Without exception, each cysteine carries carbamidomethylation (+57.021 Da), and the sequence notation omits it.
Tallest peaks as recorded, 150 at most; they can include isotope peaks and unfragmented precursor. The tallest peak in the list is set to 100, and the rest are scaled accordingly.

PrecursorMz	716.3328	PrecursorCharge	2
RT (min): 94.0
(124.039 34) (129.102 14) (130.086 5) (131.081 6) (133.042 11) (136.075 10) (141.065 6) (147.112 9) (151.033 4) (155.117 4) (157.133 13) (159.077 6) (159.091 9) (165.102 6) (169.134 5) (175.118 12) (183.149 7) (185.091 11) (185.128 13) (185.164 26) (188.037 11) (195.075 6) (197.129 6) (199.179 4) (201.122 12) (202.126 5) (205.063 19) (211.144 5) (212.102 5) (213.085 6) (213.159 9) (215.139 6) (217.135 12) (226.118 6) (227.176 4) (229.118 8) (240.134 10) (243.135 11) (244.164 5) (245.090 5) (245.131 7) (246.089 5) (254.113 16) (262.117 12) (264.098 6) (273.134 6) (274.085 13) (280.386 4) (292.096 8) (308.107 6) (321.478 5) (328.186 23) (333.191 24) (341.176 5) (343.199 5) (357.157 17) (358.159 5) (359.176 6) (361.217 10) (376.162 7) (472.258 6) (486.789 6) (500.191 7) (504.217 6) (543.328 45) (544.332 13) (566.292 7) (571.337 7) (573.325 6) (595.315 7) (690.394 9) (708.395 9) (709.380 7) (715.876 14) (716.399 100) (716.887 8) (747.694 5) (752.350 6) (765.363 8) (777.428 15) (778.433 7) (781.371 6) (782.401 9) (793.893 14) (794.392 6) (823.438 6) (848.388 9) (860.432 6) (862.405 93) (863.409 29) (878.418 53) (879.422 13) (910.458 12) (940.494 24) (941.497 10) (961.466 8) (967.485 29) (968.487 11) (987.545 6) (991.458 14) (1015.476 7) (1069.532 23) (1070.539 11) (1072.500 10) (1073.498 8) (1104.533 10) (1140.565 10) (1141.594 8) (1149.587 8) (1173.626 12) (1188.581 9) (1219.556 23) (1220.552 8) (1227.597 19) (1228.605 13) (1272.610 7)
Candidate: GM[Oxidation]SAEYSFPIWK (99%)
Mods: oxidation on M2 | Molecular formula: C67H94N14O19S | Calculated mass: 1430.6540 Da | Error: -2.1 ppm | Matched intensity: 23% | Bonds covered: 9 of 11 | Species: Homo sapiens | Precursor neutral mass: 1430.651 Da
Marked peaks: 147.112 (y1) | 333.191 (y2) | 543.328 (y4) | 690.394 (y5) | 777.428 (y6) | 940.494 (y7) | 1069.532 (y8) | 1140.565 (y9) | 1227.597 (y10) | 205.063 (b2) | 292.096 (b3) | 129.102 (y1-H2O) | 130.086 (y1-NH3) | 141.065 (b2-CH4SO) | 274.085 (b3-H2O) | 264.098 (a3) | 136.075 (Y immonium) | 159.091 (W immonium) | 544.332 (y4+i) | 778.433 (y6+i) | 941.497 (y7+i) | 1070.539 (y8+i) | 1228.605 (y10+i)

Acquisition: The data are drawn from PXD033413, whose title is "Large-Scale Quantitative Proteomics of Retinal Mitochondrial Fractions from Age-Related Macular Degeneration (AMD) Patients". The origin of the sample is Homo sapiens. Peptides were generated by digestion with trypsin. The mass spectrometer was Orbitrap Fusion Lumos.